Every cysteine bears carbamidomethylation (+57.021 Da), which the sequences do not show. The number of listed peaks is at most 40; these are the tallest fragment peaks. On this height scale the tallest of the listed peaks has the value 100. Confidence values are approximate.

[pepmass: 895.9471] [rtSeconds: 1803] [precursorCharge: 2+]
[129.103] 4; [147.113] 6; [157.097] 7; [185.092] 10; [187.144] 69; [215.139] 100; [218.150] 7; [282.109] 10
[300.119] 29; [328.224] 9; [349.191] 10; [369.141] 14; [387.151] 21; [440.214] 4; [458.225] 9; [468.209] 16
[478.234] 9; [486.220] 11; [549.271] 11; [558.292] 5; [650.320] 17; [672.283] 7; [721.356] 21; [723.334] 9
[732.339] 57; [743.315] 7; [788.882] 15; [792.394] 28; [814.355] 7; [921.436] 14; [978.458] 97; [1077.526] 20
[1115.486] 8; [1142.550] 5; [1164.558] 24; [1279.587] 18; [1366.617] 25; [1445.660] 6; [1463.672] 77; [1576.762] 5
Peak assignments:
129.10 y1-H2O
147.11 y1
157.10 int VG
185.09 int PS
187.14 a2
215.14 b2
218.15 y2
282.11 int PSD-H2O
300.12 int PSD
328.22 b3
349.19 y3
387.15 int PSDS
478.23 y4
486.22 int PSDSV
549.27 y5
650.32 y6
721.36 y7
723.33 y15-H2O++
732.34 y15++
788.88 y16++
792.39 y8
921.44 y9
978.46 y10
1077.53 y11
1164.56 y12
1279.59 y13
1366.62 y14
1445.66 y15-H2O
1463.67 y15
1576.76 y16
Best match: TLLPSDSVGEAATAEMAK (confident, 99%)
Modifications: none
Elemental formula: C75H127N19O29S
Intensity explained: 90%
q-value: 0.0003
Protein match: Inhibitor of carbonic anhydrase isoform X1 (LOC103678998, A0A384DI55)
Protein positions: 153-170
Neutral mass: 1789.880 Da

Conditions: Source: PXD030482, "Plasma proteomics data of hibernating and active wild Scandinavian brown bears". Biological source: Ursus arctos arctos. Conditions of this sample: material: blood plasma (EDTA); extract: 50K MWCO filter permeate. Proteins were subjected to digestion with trypsin. Which instrument and fragmentation? Q Exactive HF and HCD.